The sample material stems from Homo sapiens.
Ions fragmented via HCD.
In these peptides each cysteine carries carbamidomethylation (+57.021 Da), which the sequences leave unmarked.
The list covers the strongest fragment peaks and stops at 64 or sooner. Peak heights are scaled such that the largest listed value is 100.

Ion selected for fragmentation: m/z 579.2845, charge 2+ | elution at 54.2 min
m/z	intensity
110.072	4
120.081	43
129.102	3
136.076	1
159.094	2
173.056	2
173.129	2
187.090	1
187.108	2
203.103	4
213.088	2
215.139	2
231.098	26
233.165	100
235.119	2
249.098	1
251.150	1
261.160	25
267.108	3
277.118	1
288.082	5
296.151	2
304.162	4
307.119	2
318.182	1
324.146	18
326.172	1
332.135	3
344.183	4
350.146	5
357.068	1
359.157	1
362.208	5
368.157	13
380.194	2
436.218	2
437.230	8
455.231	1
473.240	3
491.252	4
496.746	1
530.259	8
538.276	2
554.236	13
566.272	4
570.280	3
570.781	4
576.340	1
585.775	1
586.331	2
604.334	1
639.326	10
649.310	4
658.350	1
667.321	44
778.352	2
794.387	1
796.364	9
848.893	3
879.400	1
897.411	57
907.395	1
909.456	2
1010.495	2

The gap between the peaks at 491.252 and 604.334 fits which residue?
With a residue mass of 113.084, leucine or isoleucine (L/I) matches the gap of 113.082.

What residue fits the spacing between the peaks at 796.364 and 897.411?
Subtraction gives 101.047, which matches the residue mass of threonine (T) (101.048).

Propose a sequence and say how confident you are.
  FITEIWHPN[Deamidated] | 0.99

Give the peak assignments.
110.072 imm H | 120.081 imm F | 159.094 imm W | 213.088 y2-H2O | 215.139 int(IT) | 231.098 y2 | 233.165 a2 | 235.119 int(HP) | 261.160 b2 | 296.151 int(WH-CO) | 324.146 int(WH) | 326.172 int(ITE-H2O) | 344.183 int(ITE) | 350.146 y3-H2O | 362.208 b3 | 368.157 y3 | 437.230 int(IWH) | 455.231 b7-H2O^2+ | 473.240 b4-H2O | 491.252 b4 | 496.746 y8-H2O^2+ | 530.259 int(TEIW) | 554.236 y4 | 566.272 int(EIWH) | 570.280 prec-H2O^2+ | 570.781 prec-H2O^2+ M+1 | 576.340 a5 | 604.334 b5 | 667.321 y5 | 778.352 y6-H2O | 796.364 y6 | 879.400 y7-H2O | 897.411 y7 | 909.456 b7-H2O | 1010.495 y8

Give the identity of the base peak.
m/z 233.165 is identified as a2, representing the first 2 residues (FI), charge 1+, minus CO.

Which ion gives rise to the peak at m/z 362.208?
What appears at m/z 362.208 is b3, namely the first 3 residues (FIT), charge 1+.

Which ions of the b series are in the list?
b2, b3, b4 and b5.

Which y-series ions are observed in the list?
y2, y3, y4, y5, y6, y7 and y8.